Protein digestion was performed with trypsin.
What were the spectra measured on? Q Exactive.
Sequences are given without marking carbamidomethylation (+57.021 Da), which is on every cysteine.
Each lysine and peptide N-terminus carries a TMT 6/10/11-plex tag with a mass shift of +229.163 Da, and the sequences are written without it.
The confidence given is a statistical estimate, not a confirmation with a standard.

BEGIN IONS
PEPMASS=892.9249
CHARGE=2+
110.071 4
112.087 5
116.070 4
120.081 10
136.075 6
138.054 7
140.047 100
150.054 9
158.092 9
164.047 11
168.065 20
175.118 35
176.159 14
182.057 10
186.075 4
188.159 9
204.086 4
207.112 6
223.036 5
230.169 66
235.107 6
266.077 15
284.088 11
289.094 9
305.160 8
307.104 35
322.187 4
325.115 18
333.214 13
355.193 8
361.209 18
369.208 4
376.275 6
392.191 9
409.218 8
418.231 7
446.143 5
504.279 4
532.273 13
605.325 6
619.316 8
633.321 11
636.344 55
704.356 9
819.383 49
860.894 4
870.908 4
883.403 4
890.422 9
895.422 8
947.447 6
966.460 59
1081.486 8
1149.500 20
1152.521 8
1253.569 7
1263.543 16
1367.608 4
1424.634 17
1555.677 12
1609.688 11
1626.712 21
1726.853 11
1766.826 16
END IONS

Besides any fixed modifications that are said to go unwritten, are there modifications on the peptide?
Modifications to report: none.

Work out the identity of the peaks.
112.087 -> Imm-R-NH3; 120.081 -> Imm-F; 158.092 -> y1-NH3; 175.118 -> y1; 207.112 -> internal SF-CO; 230.169 -> cleaved tag; 235.107 -> internal SF; 305.160 -> y2-NH3; 322.187 -> y2; 333.214 -> a1; 361.209 -> b1; 392.191 -> y3-NH3; 409.218 -> y3; 418.231 -> b2; 504.279 -> a3; 532.273 -> b3; 605.325 -> a4; 619.316 -> y5-NH3; 633.321 -> b4; 636.344 -> y5; 704.356 -> b5; 819.383 -> b6; 890.422 -> b7; 895.422 -> y8; 947.447 -> b8; 966.460 -> y9; 1081.486 -> y10; 1149.500 -> b10; 1152.521 -> y11; 1253.569 -> y12; 1263.543 -> b11; 1367.608 -> y13; 1424.634 -> y14

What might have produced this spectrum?
MGNTADAGSDNISFR, 0.99

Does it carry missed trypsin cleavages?
No missed cleavages.

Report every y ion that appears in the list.
y1, y2, y3, y5, y8, y9, y10, y11, y12, y13 and y14.

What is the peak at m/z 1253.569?
The annotation at m/z 1253.569 is y12, which stands for the last 12 residues (TADAGSDNISFR), charge 1+.